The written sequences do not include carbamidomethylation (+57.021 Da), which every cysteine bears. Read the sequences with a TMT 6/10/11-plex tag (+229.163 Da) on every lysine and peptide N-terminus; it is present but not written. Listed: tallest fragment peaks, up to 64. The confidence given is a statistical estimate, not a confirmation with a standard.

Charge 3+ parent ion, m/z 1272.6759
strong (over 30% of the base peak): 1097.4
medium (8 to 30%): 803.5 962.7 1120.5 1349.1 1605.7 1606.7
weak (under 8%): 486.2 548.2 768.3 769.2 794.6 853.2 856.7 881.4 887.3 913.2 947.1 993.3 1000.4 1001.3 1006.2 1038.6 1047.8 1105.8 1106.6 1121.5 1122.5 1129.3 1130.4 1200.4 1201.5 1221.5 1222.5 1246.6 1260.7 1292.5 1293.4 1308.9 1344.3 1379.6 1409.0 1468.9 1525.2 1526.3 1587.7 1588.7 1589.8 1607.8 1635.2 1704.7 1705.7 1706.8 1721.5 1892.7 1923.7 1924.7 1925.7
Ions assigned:
548.2  y3 +ATK
768.3  y5 +GY
881.4  y6 +L
1120.5  y9 +PAA
1221.5  y10 +T
1605.7  y14
803.5  y14++
947.1  y17++ +STV
887.3  b6
1000.4  b7 +I
1129.3  b8 +E
1200.4  b9 +A
1923.7  b16
962.7  b16++
1349.1  b24++
1587.7  y14-H2O
1097.4  b19-H2O++
769.2  y5 isotope
1001.3  b7 isotope
1121.5  y9 isotope
1130.4  b8 isotope
1222.5  y10 isotope
1606.7  y14 isotope
1924.7  b16 isotope
Best candidate: CGQQLAIEAPVEADLVSTVPESATPAALGYATK [0.90]
PTMs: only the fixed ones
Chemical formula: C162[13C]8H277N39[15N]2O55S
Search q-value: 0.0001
From protein: Amidophosphoribosyltransferase (Ppat, Q8CIH9)
Position in protein: 306-338
Protein's organism: Mus musculus
Order not fixed by the main ion series: C1-A6, P10-V16, S17-V19, P20-A23, P25-A27, G29-Y30, A31-K33

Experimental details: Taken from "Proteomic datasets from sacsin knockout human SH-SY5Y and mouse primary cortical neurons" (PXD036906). The sample analysed here came from Mus musculus. Proteins were subjected to digestion with trypsin. Fragmentation was carried out by CID. The fragment scans are low resolution (about ±0.5 m/z).